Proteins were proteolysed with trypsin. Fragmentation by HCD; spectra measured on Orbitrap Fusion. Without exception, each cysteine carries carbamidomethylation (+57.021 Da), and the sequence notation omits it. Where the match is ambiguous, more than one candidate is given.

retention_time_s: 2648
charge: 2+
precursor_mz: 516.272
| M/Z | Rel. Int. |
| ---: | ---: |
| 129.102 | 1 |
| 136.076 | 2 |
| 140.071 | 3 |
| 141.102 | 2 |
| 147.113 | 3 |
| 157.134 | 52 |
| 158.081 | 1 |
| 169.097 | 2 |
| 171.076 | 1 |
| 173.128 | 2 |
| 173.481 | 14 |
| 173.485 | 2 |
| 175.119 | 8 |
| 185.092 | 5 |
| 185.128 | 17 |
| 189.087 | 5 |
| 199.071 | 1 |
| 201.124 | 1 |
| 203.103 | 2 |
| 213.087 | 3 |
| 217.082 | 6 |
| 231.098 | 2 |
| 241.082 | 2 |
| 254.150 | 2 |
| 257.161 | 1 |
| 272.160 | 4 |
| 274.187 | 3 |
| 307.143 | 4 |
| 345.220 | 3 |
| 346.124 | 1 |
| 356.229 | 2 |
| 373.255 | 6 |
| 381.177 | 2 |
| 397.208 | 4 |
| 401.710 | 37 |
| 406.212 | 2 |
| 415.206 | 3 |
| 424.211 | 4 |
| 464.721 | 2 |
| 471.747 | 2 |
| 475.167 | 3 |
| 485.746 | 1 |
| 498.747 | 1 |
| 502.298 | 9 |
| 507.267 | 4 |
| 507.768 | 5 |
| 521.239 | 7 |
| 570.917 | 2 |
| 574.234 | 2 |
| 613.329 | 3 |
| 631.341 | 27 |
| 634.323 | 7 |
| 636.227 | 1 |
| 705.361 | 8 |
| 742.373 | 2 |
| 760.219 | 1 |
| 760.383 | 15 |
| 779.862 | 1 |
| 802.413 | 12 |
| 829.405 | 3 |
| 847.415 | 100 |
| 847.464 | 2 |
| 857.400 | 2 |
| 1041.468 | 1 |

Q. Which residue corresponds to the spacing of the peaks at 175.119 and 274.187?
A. A difference of 99.068 is observed; it matches valine (V), residue mass 99.068.

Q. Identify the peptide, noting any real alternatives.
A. ALSEEEVVR [0.99]

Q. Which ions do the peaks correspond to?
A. 157.134 -> a2 | 173.128 -> LS-28 internal | 175.119 -> y1 | 185.128 -> b2 | 189.087 -> SE-28 internal | 199.071 -> SE-18 internal | 201.124 -> LS internal | 217.082 -> SE internal | 254.150 -> b3-18 | 257.161 -> y2-17 | 272.160 -> b3 | 274.187 -> y2 | 346.124 -> SEE internal | 356.229 -> y3-17 | 373.255 -> y3 | 415.206 -> y7-18^2 | 424.211 -> y7^2 | 471.747 -> y8-18^2 | 475.167 -> SEEE internal | 502.298 -> y4 | 507.267 -> parent-18^2 | 507.768 -> parent-18^2 13C | 613.329 -> y5-18 | 631.341 -> y5 | 742.373 -> y6-18 | 760.383 -> y6 | 829.405 -> y7-18 | 847.415 -> y7
Probable second peptide in the scan: ETPAIDVCK (2+, m/z 516.76): 147.113 -> y1 | 231.098 -> b2 | 307.143 -> y2 | 406.212 -> y3 | 521.239 -> y4 | 634.323 -> y5 | 705.361 -> y6 | 802.413 -> y7